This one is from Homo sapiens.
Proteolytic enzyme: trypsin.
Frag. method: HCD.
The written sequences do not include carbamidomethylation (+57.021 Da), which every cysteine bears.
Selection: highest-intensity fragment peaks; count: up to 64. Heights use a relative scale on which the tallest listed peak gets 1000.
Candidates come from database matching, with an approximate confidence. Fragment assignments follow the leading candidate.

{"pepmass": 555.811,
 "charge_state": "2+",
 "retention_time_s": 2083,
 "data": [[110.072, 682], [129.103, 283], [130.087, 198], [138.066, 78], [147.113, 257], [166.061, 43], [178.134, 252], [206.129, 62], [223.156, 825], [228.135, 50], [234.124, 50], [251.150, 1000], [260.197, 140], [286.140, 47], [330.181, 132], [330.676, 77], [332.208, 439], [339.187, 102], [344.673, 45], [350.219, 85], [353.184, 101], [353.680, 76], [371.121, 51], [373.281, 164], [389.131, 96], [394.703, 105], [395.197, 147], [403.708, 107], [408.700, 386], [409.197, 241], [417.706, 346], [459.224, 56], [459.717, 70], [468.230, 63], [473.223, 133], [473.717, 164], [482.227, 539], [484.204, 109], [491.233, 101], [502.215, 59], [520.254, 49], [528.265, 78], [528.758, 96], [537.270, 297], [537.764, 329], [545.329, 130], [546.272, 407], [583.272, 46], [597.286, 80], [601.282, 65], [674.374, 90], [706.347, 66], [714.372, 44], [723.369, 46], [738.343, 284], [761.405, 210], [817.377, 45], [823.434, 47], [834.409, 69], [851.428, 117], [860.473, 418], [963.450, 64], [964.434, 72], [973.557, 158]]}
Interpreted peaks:
- y1, 147.113
- y2, 260.197
- y3, 373.281
- y5, 545.329
- y6, 674.374
- y7, 761.405
- y8, 860.473
- y9, 973.557
- b2, 251.150
- b3, 350.219
- b7, 738.343
- b8, 851.428
- y1-18, 129.103
- y1-17, 130.087
- b3-18, 332.208
- a2, 223.156
- a8, 823.434
- int GDL, 286.140
- int SEGD, 389.131
- immonium H, 110.072
Sequence: HLVSEGDLLK
Probability correct: 99%
Lower-ranked matches: none close
Modifications: none; Formula: C49H83N13O16; Explained intensity: 50%; Protein: Serine/threonine-protein kinase 40 (STK40, Q8N2I9); Position in protein: 222-231; Organism: Homo sapiens